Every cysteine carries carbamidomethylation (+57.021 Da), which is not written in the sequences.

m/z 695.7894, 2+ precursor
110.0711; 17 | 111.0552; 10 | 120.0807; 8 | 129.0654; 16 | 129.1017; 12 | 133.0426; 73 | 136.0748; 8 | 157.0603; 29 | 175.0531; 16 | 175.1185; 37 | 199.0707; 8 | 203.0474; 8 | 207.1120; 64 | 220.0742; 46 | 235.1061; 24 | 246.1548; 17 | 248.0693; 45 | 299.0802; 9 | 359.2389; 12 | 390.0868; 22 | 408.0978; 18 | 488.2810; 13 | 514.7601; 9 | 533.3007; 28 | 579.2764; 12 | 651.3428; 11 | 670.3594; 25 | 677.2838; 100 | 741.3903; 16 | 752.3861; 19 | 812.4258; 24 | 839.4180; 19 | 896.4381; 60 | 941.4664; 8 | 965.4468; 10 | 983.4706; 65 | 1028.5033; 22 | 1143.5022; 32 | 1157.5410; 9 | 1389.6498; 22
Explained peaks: a1 at 133.0426, y9 at 983.4706, y8 at 896.4381, a2 at 220.0742, b2 at 248.0693, y1 at 175.1185, y10 at 1143.5022, b3-18 at 390.0868, y7 at 839.4180, y6 at 752.3861, b3 at 408.0978, y2 at 246.1548, y4 at 488.2810, y3 at 359.2389, y5 at 651.3428, y9-18 at 965.4468, imm. Y at 136.0748
Proposed peptide: CSCSGSTYEIAR [0.99]
Mods: only the fixed ones; Molecular formula: C54H87N17O22S2; Intensity explained: 51%; Bonds covered: 10 of 11; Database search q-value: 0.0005; Protein match: Pyruvate carboxylase (DASC09_051060, A0AAV5QSU1); Stretches of unproven order: C1-S2

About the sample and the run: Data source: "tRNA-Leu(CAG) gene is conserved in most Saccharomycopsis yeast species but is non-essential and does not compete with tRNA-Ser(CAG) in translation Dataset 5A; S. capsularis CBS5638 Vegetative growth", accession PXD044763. Sample: Saccharomycopsis capsularis. Conditions of this sample: strain: CBS5638; material: cells; time: 3 days (vegetative growth); medium: YPD agar. The digest was prepared with trypsin. The spectra were recorded on Q Exactive. Fragment peaks have been charge-reduced to 1+ wherever their charge could be determined.